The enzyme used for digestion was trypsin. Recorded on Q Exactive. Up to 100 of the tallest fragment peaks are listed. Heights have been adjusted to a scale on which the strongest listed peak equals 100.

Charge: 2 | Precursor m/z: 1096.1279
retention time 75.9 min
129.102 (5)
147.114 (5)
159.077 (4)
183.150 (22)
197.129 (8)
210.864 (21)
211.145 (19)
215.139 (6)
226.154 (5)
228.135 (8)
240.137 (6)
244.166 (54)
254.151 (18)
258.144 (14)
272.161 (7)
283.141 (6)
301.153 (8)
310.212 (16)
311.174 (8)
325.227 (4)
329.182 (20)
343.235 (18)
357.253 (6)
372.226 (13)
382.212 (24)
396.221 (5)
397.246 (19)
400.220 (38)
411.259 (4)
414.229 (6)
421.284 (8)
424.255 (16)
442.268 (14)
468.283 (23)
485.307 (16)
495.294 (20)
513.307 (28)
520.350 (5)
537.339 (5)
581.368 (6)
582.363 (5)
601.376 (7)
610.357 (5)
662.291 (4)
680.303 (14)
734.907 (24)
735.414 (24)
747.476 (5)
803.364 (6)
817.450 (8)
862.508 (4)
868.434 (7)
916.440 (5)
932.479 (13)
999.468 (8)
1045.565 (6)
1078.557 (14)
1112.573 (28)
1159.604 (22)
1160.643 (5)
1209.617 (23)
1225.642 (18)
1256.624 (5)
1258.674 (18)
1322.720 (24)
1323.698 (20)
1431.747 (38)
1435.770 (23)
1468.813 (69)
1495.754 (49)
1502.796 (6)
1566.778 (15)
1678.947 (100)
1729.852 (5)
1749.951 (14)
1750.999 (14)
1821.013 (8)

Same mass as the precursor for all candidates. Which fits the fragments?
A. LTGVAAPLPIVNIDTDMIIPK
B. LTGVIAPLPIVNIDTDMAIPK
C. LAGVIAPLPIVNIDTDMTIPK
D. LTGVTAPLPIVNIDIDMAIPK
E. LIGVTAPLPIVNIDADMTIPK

Answer A: LTGVAAPLPIVNIDTDMIIPK.

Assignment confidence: confident, 99%
Identified fragments:
147.114 y1
244.166 y2
357.253 y3
601.376 y5
817.450 y7
932.479 y8
1045.565 y9
1159.604 y10
1258.674 y11
1468.813 y13
734.907 y13 2+
1678.947 y15
1821.013 y17
215.139 b2
272.161 b3
442.268 b5
513.307 b6
610.357 b7
129.102 y1-H2O
226.154 y2-H2O
197.129 b2-H2O
254.151 b3-H2O
424.255 b5-H2O
495.294 b6-H2O
485.307 a6
582.363 a7
228.135 int(GVA)
240.137 int(AAP)
258.144 int(TGV)
310.212 int(PIV)
329.182 int(TGVA)
421.284 int(PLPI)
520.350 int(PLPIV)
537.339 int(PIVNI)
735.414 y13 2+ isotope
Likely interfering peptide: TGSAFYAPAASAIQM(+15.99)AESYLK/2 at m/z 1097.03, with b2 159.077, y11 1256.624, y14 1495.754, y15 1566.778, y16 1729.852